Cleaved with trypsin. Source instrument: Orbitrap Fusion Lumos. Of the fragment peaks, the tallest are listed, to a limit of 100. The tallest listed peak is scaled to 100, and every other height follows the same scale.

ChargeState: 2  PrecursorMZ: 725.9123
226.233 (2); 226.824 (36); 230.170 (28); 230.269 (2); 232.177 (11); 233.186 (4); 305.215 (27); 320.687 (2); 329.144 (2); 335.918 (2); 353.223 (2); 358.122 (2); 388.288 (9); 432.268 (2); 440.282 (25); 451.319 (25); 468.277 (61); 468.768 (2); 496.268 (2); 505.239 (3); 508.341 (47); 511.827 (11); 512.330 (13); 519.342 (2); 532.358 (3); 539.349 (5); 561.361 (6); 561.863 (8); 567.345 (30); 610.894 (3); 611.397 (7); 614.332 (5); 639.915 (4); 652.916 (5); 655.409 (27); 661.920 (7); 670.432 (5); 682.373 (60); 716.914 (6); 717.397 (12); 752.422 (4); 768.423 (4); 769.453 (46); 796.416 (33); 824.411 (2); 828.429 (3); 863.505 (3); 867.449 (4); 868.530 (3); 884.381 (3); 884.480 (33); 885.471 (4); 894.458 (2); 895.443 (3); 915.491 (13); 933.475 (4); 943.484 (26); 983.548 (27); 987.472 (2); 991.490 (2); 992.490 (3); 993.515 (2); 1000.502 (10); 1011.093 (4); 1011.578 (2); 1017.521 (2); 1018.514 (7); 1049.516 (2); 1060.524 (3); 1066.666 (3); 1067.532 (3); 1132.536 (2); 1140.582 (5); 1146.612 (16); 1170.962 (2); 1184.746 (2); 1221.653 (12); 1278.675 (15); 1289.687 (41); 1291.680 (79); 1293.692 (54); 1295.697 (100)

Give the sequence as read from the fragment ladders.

The precursor m/z of 725.9123 at charge 2+ translates to a neutral mass of 1449.810 Da.

We read the y series from the C-terminus, starting from water plus a proton (19.018):
y1 451.319: +432.301 = K(+304.21)
y2 508.341: +57.022 = G
y3 655.409: +147.068 = F
y4 769.453: +114.044 = N
y5 884.480: +115.027 = D
y6 983.548: +99.068 = V
Difference between MH+ and the last y ion: 467.27 = Y with the terminal +304.21

The b series is read from the N-terminus and starts from a proton (1.007):
b1 468.277: +467.270 = Y with the terminal +304.21
b2 567.345: +99.068 = V
b3 682.373: +115.028 = D
b4 796.416: +114.043 = N
b5 943.484: +147.068 = F
b6 1000.502: +57.018 = G
The whole peptide (MH+ - H2O) lies 432.30 above the last b ion, matching K(+304.21)

Match = (tmtpro)-YVDNFGK(tmtpro), mass (calc.) = 1449.811 Da.

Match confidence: very high
Explained peaks: 305.215 (intact tag) | 329.144 (int(VDN)) | 440.282 (a1) | 451.319 (y1) | 468.277 (b1) | 508.341 (y2) | 539.349 (a2) | 567.345 (b2) | 655.409 (y3) | 682.373 (b3) | 716.914 (p-H2O^2) | 717.397 (p-NH3^2) | 752.422 (y4-NH3) | 768.423 (a4) | 769.453 (y4) | 796.416 (b4) | 867.449 (y5-NH3) | 884.480 (y5) | 915.491 (a5) | 943.484 (b5) | 983.548 (y6) | 1000.502 (b6)